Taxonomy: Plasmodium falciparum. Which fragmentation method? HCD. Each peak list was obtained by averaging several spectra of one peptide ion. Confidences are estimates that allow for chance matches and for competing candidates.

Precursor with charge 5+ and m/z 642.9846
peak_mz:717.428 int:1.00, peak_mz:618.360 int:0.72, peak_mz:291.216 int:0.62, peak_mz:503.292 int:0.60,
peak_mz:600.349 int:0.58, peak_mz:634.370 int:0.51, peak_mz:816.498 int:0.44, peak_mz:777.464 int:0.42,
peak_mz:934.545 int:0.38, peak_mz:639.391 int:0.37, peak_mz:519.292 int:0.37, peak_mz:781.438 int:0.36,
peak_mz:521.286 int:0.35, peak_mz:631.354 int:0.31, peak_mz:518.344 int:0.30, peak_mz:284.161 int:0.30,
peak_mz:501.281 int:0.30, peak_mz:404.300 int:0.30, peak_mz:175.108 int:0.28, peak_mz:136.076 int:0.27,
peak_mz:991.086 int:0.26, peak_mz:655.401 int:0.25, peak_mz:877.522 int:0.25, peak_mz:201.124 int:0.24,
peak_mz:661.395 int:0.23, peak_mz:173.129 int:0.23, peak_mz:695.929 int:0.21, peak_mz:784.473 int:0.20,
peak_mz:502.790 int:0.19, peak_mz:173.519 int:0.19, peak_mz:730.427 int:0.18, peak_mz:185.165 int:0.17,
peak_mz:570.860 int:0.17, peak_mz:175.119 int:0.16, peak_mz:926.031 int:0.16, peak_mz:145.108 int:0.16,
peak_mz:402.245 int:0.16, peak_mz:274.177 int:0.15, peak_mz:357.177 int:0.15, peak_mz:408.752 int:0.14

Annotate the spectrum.
y(1) at 291.216, y(2) at 404.300, y(3) at 518.344, y(4) at 655.401, y(7)++ at 570.860, y(8)++ at 639.391, y(9)++ at 695.929, y(10)++ at 777.464, y(12)++ at 877.522, y(13)++ at 934.545, y(14)++ at 991.086, b(4) at 519.292, b(5) at 618.360, b(6) at 717.428, b(7) at 816.498, y(13)-NH3++ at 926.031, b(4)-H2O at 501.281, b(5)-H2O at 600.349, internal SL-CO at 173.129, internal SL at 201.124, Y immonium at 136.076, intact tag at 145.108

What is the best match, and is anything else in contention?
[iTRAQ4plex]-LSSSVVVITSLLNSLYLHNK[iTRAQ4plex]VHNLK[iTRAQ4plex], probability 0.99

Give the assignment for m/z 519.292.
m/z 519.292 is identified as b(4), representing the first 4 residues (LSSS), charge 1+.